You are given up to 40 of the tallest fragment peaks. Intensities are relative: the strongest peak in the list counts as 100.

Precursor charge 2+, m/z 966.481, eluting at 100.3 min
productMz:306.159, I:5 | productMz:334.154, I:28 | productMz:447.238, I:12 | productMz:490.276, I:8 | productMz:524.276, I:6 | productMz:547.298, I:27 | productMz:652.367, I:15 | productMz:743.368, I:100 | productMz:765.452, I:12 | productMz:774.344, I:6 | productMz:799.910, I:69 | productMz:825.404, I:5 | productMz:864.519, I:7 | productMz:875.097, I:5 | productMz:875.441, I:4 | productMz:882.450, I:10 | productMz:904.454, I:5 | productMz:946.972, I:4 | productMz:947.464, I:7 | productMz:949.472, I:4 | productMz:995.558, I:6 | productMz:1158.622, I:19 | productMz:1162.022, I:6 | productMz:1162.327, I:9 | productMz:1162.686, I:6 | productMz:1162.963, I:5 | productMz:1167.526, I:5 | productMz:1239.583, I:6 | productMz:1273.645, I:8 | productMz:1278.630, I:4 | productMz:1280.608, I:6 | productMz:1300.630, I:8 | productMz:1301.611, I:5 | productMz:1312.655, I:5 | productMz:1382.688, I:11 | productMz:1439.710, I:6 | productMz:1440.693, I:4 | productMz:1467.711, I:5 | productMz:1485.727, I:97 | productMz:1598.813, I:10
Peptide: FWLPDDYMVIKEFTK [0.99]
Modified residues: none | Elemental formula: C94H134N18O24S | Monoisotopic mass: 1930.9539 Da | Intensity explained: 73% | Bond coverage: 9 of 14 | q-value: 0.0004 | Neutral mass: 1930.947 Da
Fragment annotation:
306.159 a2
334.154 b2
447.238 b3
524.276 y4
652.367 y5
743.368 y12(2+)
765.452 y6
774.344 b6
799.910 y13(2+)
864.519 y7
995.558 y8
1158.622 y9
1167.526 b9
1273.645 y10
1280.608 b10
1467.711 y12-H2O
1485.727 y12
1598.813 y13

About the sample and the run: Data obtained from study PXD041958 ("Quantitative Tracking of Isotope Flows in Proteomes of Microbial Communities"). Protein cleavage by trypsin. Spectra were acquired by CID fragmentation; the instrument was LTQ Orbitrap Velos.